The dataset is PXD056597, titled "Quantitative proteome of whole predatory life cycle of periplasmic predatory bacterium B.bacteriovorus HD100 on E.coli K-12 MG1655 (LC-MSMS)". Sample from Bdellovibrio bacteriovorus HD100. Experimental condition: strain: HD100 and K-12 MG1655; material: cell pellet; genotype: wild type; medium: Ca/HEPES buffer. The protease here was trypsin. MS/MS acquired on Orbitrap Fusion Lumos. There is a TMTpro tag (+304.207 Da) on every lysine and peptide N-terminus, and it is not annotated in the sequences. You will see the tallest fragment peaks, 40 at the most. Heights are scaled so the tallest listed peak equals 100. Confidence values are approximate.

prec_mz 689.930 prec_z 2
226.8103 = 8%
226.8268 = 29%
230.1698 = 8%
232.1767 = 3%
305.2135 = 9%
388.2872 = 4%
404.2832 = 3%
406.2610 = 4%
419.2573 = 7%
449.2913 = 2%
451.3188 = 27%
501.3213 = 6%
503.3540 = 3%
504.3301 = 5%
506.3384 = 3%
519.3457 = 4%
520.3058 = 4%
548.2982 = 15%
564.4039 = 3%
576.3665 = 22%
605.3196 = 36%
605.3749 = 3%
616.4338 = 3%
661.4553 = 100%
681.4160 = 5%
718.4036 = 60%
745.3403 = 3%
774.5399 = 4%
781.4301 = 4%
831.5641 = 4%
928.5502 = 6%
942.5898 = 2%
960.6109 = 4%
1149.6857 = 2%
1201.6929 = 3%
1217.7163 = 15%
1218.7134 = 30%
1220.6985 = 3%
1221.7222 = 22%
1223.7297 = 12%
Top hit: NEGIPLK (prob. 99%)
Chemical formula: C50[13C]14H109N11[15N]4O17 | Calculated monoisotopic mass: 1377.8477 Da | Bonds covered: 6 of 6 | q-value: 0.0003 | Source protein: ABC transporter, periplasmic amino acid-binding protein (Bd2450, Q6MKE6) | Taxon: Bdellovibrio bacteriovorus | Measured neutral mass: 1377.845 Da | Order not shown by the fragments: none
What each peak is:
226.8103 = 8% (unassigned)
226.8268 = 29% (unassigned)
230.1698 = 8% (unassigned)
232.1767 = 3% (unassigned)
305.2135 = 9% (cleaved tag)
388.2872 = 4% (unassigned)
404.2832 = 3% (unassigned)
406.2610 = 4% (unassigned)
419.2573 = 7% (b1)
449.2913 = 2% (unassigned)
451.3188 = 27% (y1)
501.3213 = 6% (unassigned)
503.3540 = 3% (unassigned)
504.3301 = 5% (unassigned)
506.3384 = 3% (unassigned)
519.3457 = 4% (unassigned)
520.3058 = 4% (a2)
548.2982 = 15% (b2)
564.4039 = 3% (y2)
576.3665 = 22% (unassigned)
605.3196 = 36% (b3)
605.3749 = 3% (unassigned)
616.4338 = 3% (unassigned)
661.4553 = 100% (y3)
681.4160 = 5% (prec-NH3 2+)
718.4036 = 60% (b4)
745.3403 = 3% (unassigned)
774.5399 = 4% (y4)
781.4301 = 4% (unassigned)
831.5641 = 4% (y5)
928.5502 = 6% (b6)
942.5898 = 2% (y6-H2O)
960.6109 = 4% (y6)
1149.6857 = 2% (unassigned)
1201.6929 = 3% (unassigned)
1217.7163 = 15% (unassigned)
1218.7134 = 30% (unassigned)
1220.6985 = 3% (unassigned)
1221.7222 = 22% (unassigned)
1223.7297 = 12% (unassigned)